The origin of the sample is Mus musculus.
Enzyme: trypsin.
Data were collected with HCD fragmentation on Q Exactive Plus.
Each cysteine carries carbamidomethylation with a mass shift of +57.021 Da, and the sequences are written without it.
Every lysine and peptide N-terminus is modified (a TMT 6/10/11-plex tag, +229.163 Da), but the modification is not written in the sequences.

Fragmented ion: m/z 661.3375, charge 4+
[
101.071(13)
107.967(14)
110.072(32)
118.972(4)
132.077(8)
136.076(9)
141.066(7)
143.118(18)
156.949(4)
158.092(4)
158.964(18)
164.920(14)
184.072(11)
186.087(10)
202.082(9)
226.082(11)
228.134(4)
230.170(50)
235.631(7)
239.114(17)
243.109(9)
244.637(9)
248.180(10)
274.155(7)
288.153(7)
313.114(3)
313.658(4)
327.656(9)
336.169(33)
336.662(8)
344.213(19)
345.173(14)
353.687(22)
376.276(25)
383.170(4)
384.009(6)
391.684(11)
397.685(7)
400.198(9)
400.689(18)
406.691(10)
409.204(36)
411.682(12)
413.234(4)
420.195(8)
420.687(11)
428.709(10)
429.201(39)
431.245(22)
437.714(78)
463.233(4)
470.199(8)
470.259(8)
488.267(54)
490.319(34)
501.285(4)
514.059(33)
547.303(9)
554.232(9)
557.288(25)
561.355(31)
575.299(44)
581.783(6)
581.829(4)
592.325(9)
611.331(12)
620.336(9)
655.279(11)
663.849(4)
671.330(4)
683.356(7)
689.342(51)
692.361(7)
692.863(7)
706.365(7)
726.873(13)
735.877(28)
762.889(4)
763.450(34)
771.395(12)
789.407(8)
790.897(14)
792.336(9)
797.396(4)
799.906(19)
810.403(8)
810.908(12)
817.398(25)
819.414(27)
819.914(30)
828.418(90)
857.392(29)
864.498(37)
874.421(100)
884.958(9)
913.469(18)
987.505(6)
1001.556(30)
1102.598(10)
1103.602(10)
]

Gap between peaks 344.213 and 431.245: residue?
The difference is 87.032, which corresponds to serine (S), residue mass 87.032.

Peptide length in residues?
Residue count: 23.

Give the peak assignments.
y1 = 376.276, y2 = 490.319, y3 = 561.355, y5 = 763.450, y6 = 864.498, y7 = 1001.556, y7²⁺ = 501.285, y8 = 1102.598, y9²⁺ = 620.336, y10²⁺ = 663.849, y11²⁺ = 692.361, y12²⁺ = 735.877, y13²⁺ = 771.395, y14²⁺ = 799.906, y15²⁺ = 828.418, y16²⁺ = 884.958, y17²⁺ = 913.469, b1 = 344.213, b2 = 431.245, b3 = 488.267, b4 = 575.299, b5 = 689.342, b6 = 817.398, b7 = 874.421, b8 = 987.505, y9-H2O²⁺ = 611.331, y11-H2O²⁺ = 683.356, y12-H2O²⁺ = 726.873, y13-NH3²⁺ = 762.889, y14-H2O²⁺ = 790.897, y15-H2O²⁺ = 819.414, b2-H2O = 413.234, b3-H2O = 470.259, b4-H2O = 557.288, b5-H2O = 671.330, b7-NH3 = 857.392, a4 = 547.303, a6 = 789.407, internal QG-CO = 158.092, internal SN-H2O = 184.072, internal QG = 186.087, internal SN = 202.082, internal GLG = 228.134, internal HT = 239.114, internal NQ = 243.109, immonium Q = 101.071, immonium H = 110.072, whole tag = 230.170, y11²⁺ iso1 = 692.863, y15-H2O²⁺ iso1 = 819.914, y8 iso1 = 1103.602

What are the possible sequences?
NSGSNQGLGGASGSHTHTTTANK
ID confidence: near certain, 99%